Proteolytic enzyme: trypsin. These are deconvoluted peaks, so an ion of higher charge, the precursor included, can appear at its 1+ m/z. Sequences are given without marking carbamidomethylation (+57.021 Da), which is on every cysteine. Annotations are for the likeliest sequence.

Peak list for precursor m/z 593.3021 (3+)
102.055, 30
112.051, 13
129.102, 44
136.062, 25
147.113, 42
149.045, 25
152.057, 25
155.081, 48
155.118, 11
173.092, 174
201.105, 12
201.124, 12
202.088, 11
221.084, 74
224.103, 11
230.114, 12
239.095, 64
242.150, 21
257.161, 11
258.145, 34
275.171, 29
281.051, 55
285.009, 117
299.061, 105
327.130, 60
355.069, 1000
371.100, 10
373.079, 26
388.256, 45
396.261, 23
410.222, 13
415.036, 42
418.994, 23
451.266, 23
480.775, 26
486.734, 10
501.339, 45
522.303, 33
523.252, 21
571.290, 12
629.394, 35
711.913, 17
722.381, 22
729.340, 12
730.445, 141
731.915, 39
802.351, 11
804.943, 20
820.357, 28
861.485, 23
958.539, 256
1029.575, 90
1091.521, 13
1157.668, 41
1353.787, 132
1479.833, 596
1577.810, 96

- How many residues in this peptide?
  Its length is 16 residues.

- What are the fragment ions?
  147.113 is y1 +K | 275.171 is y2 +Q | 388.256 is y3 +I | 501.339 is y4 +I | 629.394 is y5 +Q | 730.445 is y6 +T | 861.485 is y7 +M | 958.539 is y8 +P | 1029.575 is y9 +A | 1157.668 is y10 +K | 1353.787 is y12 +PV | 1577.810 is y14 +GS[Phospho] | 820.357 is b8 | 129.102 is y1-H2O | 257.161 is y2-H2O | 258.145 is y2-NH3 | 711.913 is y13-H3PO4(2+) | 1479.833 is y14-H3PO4 | 804.943 is y15-H3PO4(2+) | 327.130 is b4-H3PO4 | 523.252 is b6-H3PO4 | 722.381 is b8-H3PO4 | 802.351 is b8-H2O | 410.222 is b9-H3PO4(2+) | 173.092 is a2 | 230.114 is a3 | 242.150 is internal QI | 396.261 is internal PVKA | 571.290 is internal PMTQI | 102.055 is E immonium

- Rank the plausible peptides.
  * AEGS[Phospho]PVKAPMTQIIQK 99%

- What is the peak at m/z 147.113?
  The signal at m/z 147.113 is annotated y1: the last residue (K), charge 1+.

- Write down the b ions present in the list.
  b8.

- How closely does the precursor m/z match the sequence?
  Referenced to the computed m/z of 593.3021, the error is 0.0 ppm.